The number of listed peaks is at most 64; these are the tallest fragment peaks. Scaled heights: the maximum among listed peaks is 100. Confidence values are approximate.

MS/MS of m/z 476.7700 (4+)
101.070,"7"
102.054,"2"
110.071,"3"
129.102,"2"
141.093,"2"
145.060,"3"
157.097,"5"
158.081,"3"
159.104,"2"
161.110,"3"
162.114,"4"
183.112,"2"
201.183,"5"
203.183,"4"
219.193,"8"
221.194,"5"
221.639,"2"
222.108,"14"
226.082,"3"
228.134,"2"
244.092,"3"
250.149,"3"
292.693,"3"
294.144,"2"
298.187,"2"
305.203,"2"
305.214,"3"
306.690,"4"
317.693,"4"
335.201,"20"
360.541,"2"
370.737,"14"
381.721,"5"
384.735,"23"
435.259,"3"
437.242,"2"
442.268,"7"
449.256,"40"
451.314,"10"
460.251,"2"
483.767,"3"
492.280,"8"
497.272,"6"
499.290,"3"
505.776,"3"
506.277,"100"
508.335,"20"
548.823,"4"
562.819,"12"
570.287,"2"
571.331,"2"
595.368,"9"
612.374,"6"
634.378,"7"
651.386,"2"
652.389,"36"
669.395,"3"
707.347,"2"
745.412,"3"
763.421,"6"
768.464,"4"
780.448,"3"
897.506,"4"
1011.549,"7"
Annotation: 451.314 y1 | 508.335 y2 | 595.368 y3 | 298.187 y3 2+ | 652.389 y4 | 780.448 y5 | 442.268 b1 | 221.639 b1 2+ | 499.290 b2 | 250.149 b2 2+ | 612.374 b3 | 306.690 b3 2+ | 669.395 b4 | 335.201 b4 2+ | 768.464 b5 | 384.735 b5 2+ | 897.506 b6 | 449.256 b6 2+ | 1011.549 b7 | 506.277 b7 2+ | 562.819 b8 2+ | 634.378 y4-H2O | 317.693 y4-H2O 2+ | 763.421 y5-NH3 | 381.721 y5-H2O 2+ | 651.386 b4-H2O | 497.272 b7-H2O 2+ | 129.102 internal-GV-CO | 145.060 internal-GS | 157.097 internal-GV | 226.082 internal-EN-H2O | 228.134 internal-NL | 244.092 internal-EN | 101.070 Q immonium | 102.054 E immonium | 110.071 H immonium | 305.214 cleaved tag
Possible peptides:
1. [iTRAQ8plex]-HGIGVENLQGSGK[iTRAQ8plex]	very strong
PTMs: an iTRAQ 8-plex tag on the N-terminus and an iTRAQ 8-plex tag on K13 | Formula: C68[13C]14H138N24[15N]2O25 | Monoisotopic mass: 1903.0737 Da | Error: -11.9 ppm | Cleavages seen: 12 of 12 | Residues whose order the peaks leave open: none

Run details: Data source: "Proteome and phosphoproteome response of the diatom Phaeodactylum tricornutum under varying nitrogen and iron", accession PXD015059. In terms of species, the sample is from Phaeodactylum tricornutum. Recorded for this sample: material: cells; fraction: fraction 4. The spectra were recorded on LTQ Orbitrap Velos.